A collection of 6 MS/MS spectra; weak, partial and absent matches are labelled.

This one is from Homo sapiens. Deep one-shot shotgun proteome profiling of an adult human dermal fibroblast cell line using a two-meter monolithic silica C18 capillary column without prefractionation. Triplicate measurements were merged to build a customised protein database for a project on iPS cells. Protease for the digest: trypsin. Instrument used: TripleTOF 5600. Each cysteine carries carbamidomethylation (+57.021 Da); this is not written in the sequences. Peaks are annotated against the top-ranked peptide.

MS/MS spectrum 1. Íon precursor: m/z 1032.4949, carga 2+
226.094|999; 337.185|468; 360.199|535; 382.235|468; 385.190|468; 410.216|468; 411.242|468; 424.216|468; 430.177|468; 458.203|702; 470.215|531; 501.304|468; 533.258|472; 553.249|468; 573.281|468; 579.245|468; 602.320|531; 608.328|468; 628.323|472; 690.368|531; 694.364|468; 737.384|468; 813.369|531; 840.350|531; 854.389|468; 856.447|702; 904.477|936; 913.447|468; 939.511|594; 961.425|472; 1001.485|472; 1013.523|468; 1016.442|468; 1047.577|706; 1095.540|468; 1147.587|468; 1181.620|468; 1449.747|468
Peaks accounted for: no assignments
Candidates, best first: unknown

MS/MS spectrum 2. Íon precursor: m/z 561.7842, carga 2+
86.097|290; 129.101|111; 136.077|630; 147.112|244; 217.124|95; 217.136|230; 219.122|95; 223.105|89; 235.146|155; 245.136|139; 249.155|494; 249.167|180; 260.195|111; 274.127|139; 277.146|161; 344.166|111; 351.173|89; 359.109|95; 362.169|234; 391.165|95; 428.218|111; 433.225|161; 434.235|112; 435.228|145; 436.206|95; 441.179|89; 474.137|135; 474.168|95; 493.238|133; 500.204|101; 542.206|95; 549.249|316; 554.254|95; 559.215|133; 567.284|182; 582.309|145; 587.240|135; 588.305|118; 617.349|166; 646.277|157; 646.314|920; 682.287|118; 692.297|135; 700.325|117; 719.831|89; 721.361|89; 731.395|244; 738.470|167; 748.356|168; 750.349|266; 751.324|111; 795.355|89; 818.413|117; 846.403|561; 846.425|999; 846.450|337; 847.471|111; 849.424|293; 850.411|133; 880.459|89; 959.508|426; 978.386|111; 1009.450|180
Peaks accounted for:
86.10 imm L/I
129.10 y1-H2O
136.08 imm Y
147.11 y1
260.20 y2
617.35 y5
731.40 y6
846.43 y7
959.51 y8
Candidates, best first:
#1 YLDNDELLK (highly likely)
Formula: C50H79N11O18 | Precursor mass error: -5.9 ppm

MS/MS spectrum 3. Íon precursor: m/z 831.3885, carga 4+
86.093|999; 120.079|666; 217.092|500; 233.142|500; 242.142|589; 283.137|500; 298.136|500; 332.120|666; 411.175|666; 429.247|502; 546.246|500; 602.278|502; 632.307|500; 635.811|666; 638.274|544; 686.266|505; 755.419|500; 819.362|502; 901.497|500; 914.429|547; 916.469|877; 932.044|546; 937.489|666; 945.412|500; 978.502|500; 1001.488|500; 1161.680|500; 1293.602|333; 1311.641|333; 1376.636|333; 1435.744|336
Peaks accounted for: no assignments
Candidates, best first: no reliable match

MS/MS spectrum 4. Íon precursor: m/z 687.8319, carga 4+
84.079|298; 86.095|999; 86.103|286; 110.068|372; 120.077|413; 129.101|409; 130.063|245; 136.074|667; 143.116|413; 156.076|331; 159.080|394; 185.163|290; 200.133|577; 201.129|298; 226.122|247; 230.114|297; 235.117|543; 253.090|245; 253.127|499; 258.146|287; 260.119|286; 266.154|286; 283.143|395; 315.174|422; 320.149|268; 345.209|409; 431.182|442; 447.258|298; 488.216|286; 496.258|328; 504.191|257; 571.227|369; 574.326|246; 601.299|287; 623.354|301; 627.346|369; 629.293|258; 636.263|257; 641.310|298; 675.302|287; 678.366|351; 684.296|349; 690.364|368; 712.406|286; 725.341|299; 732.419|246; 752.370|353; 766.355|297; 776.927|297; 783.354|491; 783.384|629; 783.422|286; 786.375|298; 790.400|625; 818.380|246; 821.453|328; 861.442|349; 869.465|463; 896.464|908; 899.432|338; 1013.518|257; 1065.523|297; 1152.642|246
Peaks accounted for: no assignments
Candidates, best first: no confident match

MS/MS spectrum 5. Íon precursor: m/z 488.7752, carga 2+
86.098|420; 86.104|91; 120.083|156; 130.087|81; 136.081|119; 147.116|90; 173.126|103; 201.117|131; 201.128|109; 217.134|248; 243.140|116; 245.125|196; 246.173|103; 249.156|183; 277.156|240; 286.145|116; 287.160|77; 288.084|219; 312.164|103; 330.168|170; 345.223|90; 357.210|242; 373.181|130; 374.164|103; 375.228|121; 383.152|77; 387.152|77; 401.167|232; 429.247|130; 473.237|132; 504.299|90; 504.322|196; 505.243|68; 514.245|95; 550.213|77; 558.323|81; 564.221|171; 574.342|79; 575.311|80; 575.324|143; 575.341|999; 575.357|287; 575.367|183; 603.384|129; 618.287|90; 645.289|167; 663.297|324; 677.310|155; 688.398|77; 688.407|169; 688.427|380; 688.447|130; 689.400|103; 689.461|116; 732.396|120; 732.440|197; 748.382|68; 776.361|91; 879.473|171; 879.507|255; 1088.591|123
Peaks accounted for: no assignments
Candidates, best first: unidentified

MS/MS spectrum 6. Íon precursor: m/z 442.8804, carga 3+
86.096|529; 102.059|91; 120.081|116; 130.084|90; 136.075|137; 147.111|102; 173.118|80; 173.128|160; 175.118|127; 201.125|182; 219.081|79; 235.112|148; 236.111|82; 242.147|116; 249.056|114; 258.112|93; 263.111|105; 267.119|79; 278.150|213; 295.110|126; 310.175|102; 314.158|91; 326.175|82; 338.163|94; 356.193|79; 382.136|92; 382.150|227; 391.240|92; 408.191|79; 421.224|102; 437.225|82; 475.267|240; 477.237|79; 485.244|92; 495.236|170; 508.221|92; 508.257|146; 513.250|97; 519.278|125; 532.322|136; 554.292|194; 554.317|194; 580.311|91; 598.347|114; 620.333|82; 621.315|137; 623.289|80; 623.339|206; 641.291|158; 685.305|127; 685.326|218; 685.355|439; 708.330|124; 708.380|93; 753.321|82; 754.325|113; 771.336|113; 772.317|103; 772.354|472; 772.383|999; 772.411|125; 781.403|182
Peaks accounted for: no assignments
Candidates, best first: unidentified